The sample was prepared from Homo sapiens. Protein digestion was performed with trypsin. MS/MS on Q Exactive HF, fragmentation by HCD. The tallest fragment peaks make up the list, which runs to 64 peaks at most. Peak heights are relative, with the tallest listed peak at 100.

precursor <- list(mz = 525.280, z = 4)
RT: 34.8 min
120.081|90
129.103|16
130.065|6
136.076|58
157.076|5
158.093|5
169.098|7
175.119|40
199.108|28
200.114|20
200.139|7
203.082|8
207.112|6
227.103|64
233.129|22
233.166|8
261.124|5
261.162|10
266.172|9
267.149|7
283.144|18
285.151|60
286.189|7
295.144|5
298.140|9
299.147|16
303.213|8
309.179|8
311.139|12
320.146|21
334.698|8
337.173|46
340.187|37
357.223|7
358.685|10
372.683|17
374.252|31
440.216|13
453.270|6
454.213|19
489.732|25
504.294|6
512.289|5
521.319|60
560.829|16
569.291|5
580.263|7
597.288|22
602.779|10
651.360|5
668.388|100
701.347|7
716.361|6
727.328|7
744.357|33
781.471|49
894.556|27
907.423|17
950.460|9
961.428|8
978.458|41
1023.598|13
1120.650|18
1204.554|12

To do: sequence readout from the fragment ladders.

Precursor neutral mass is 2097.091 Da (m/z 525.280, charge state 4+).

y series, reading in from the C-terminus, initial value water plus a proton (19.018):
y1 175.119: +156.101 = R
y2 303.213: +128.094 = K
y3 374.252: +71.039 = A
y4 521.319: +147.067 = F
y5 668.388: +147.069 = F
y6 781.471: +113.083 = L/I
y7 894.556: +113.085 = L/I
y8 1023.598: +129.042 = E
y9 1120.650: +97.052 = P
Remaining mass between the last y ion and MH+: 977.45 = an open gap

The b series goes from the N-terminus, and its starting value is a proton (1.007):
b ion 200.114: +199.107 = maybe A + Q; order not shown
b ion 337.173: +137.059 = H
b ion 597.288: +260.115 = maybe L/I + M(+15.99), or P + Y; order not shown
b ion 744.357: +147.069 = F
b ion 907.423: +163.066 = Y
b ion 978.458: +71.035 = A
b ion 1204.554: +226.096 = maybe E + P; order not shown

Result: {199.107}H{260.115}FYAPELLFFAKR, incomplete where a mass is shown. Each L may be isoleucine.

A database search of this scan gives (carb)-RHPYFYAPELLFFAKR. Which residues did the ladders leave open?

(carb)-R weighs 199.107, for the gap of 199.107.
PY weighs 260.116, for the gap of 260.115.
Total: 2097.095 Da calculated, 2097.091 Da from the precursor.

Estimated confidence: fairly high, 90%
Fragment annotation:
  120.081 imm F
  136.076 imm Y
  158.093 y1-NH3
  169.098 int(AP)
  175.119 y1
  199.108 int(PE-CO)
  200.114 b1
  200.139 int(AK)
  227.103 int(PE)
  233.129 int(PY-CO)
  261.124 int(PY)
  261.162 y4++
  267.149 int(FF-CO)
  283.144 int(YF-CO)
  286.189 y2-NH3
  295.144 int(FF)
  298.140 int(APE)
  299.147 b4++
  303.213 y2
  309.179 a2
  311.139 int(YF)
  320.146 b2-NH3
  334.698 y5++
  337.173 b2
  340.187 int(PEL)
  357.223 y3-NH3
  372.683 b5++
  374.252 y3
  453.270 int(PELL)
  454.213 b6++
  489.732 b7++
  504.294 y4-NH3
  521.319 y4
  560.829 y9++
  569.291 a4
  580.263 b4-NH3
  597.288 b4
  602.779 b9++
  651.360 y5-NH3
  668.388 y5
  716.361 a5
  727.328 b5-NH3
  744.357 b5
  781.471 y6
  894.556 y7
  907.423 b6
  950.460 a7
  961.428 b7-NH3
  978.458 b7
  1023.598 y8
  1120.650 y9
  1204.554 b9